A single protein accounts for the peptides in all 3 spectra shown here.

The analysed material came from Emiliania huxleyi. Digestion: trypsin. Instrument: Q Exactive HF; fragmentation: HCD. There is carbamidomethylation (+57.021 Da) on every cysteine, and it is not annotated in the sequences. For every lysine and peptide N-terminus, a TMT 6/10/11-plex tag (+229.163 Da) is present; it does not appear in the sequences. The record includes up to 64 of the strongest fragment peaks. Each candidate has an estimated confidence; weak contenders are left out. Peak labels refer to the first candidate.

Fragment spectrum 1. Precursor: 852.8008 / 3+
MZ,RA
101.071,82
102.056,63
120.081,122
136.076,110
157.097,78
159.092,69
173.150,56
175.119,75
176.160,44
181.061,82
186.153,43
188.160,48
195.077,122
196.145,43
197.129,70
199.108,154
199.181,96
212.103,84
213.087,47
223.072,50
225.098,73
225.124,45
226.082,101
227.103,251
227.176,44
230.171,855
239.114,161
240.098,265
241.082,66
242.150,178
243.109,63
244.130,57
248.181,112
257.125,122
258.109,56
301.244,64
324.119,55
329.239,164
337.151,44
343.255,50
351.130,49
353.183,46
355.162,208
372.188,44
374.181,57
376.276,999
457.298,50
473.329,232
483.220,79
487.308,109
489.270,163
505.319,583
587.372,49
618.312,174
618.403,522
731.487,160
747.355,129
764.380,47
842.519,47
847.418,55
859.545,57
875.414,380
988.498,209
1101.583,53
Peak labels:
* 101.071 = imm Q
* 102.056 = imm E
* 199.108 = internal PE-CO
* 199.181 = internal LL-CO
* 212.103 = internal NP
* 227.103 = internal PE
* 227.176 = internal LL
* 230.171 = intact tag
* 240.098 = internal EQ-H2O
* 242.150 = internal QL
* 243.109 = internal QN
* 257.125 = internal QQ
* 258.109 = internal EQ
* 301.244 = a(1)
* 329.239 = b(1)
* 337.151 = internal PEQ-H2O
* 355.162 = internal PEQ
* 376.276 = y(1)
* 483.220 = internal PEQQ
* 487.308 = y(2)-H2O
* 489.270 = b(2)
* 505.319 = y(2)
* 618.312 = b(3)
* 618.403 = y(3)
* 731.487 = y(4)
* 747.355 = b(4)
* 842.519 = y(5)-NH3
* 847.418 = a(5)
* 859.545 = y(5)
* 875.414 = b(5)
* 988.498 = b(6)
* 1101.583 = b(7)
Peptide: VCEEQLLQNPEQQLLEK
Confidence: 99%
Other contenders: nothing close

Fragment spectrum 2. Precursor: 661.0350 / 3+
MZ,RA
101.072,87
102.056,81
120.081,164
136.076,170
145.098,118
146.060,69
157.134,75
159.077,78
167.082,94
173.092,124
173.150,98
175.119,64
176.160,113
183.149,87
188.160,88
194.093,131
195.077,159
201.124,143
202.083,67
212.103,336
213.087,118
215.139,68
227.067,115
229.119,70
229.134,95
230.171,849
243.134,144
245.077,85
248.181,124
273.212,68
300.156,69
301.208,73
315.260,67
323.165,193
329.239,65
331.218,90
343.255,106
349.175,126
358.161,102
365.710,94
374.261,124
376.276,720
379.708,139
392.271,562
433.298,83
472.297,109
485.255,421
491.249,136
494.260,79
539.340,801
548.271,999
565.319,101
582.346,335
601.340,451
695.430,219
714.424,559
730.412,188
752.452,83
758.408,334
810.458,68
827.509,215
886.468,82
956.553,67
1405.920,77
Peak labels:
* 102.056 = imm E
* 136.076 = imm Y
* 202.083 = internal SGG
* 230.171 = intact tag
* 315.260 = a(1)
* 343.255 = b(1)
* 358.161 = internal LED
* 376.276 = y(1)
* 472.297 = b(2)
* 539.340 = y(2)
* 601.340 = b(3)
* 695.430 = y(4)
* 714.424 = b(4)
* 752.452 = y(5)
* 827.509 = b(5)
* 956.553 = b(6)
Peptide: IEEILEDASGGVYK
Confidence: 99%
Other contenders: nothing close

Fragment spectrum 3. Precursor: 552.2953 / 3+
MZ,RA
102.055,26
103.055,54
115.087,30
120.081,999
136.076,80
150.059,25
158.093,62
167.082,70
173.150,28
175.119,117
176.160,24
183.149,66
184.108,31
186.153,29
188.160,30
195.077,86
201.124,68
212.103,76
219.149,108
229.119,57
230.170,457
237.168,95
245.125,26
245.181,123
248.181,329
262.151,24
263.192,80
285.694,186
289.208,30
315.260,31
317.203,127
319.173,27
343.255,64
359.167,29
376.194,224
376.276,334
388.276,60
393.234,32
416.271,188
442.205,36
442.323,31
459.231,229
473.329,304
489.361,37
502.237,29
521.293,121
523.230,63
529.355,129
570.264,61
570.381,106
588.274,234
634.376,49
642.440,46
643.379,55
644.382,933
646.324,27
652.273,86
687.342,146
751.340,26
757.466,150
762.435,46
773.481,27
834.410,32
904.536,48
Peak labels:
* 102.055 = imm E
* 120.081 = imm F
* 158.093 = y(1)-NH3
* 175.119 = y(1)
* 201.124 = internal ID-CO
* 229.119 = internal ID
* 230.170 = intact tag
* 245.125 = y(2)-NH3
* 262.151 = y(2)
* 289.208 = a(1)
* 317.203 = b(1)
* 319.173 = y(3)
* 359.167 = y(4)-NH3
* 376.194 = y(4)
* 388.276 = a(2)
* 416.271 = b(2)
* 459.231 = y(5)-CH4SO
* 523.230 = y(5)
* 529.355 = b(3)
* 588.274 = y(6)-CH4SO
* 644.382 = b(4)
* 652.273 = y(6)
* 687.342 = y(7)-CH4SO
* 751.340 = y(7)
* 757.466 = b(5)
* 834.410 = y(8)-CH4SO
* 904.536 = b(6)
Peptide: SVIDIFVEM(+15.99)GGSR
Confidence: 99%
Other contenders: nothing close

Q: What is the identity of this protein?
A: Cullin family profile domain-containing protein (EMIHUDRAFT_443003, R1DW98).

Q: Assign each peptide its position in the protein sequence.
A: IEEILEDASGGVYK (23-36), SVIDIFVEMGGSR (208-220), VCEEQLLQNPEQQLLEK (288-304).

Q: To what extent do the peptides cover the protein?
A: Covered: 44 of 779 residues = 6%.